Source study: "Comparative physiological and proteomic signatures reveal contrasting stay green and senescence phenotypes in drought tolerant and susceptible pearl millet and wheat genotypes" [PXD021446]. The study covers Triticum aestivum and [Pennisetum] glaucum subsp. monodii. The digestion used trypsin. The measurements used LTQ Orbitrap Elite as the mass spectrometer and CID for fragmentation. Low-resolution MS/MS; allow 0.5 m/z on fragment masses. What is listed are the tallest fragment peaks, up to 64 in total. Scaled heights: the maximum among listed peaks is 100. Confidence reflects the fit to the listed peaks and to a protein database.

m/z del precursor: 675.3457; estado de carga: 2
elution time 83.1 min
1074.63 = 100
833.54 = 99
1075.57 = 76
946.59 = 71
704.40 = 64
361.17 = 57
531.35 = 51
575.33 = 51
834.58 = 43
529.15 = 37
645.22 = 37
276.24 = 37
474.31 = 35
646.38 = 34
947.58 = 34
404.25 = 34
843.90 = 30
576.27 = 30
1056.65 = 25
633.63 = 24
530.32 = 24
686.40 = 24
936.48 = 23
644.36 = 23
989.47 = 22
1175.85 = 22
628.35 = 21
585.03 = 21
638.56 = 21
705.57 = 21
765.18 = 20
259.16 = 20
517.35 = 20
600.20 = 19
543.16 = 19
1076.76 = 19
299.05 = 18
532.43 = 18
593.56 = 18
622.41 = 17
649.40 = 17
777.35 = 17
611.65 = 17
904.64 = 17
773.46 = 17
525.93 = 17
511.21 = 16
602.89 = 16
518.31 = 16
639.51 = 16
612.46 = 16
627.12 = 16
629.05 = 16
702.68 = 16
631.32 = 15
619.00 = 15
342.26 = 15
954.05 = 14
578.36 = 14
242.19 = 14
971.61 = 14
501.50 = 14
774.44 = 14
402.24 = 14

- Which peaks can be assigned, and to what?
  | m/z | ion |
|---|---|
| 1074.63 | y8 |
| 833.54 | y6 |
| 1075.57 | y8 isotope |
| 946.59 | y7 |
| 704.40 | y5 |
| 361.17 | y2 |
| 575.33 | y4 |
| 834.58 | y6 isotope |
| 276.24 | b2 |
| 474.31 | y3 |
| 947.58 | y7 isotope |
| 404.25 | b3 |
| 1056.65 | y8-H2O |
| 686.40 | y5-H2O |
| 989.47 | b8 |
| 628.35 | b5-H2O |
| 705.57 | y5 isotope |
| 259.16 | b2-NH3 |
| 517.35 | b4 |
| 971.61 | b8-H2O |

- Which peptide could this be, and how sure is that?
  FQQLEETLWR (confident)

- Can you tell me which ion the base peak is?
  The m/z 1074.63 peak is y8, meaning the last 8 residues (QLEETLWR), charge 1+.

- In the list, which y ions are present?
  y2, y3, y4, y5, y6, y7 and y8.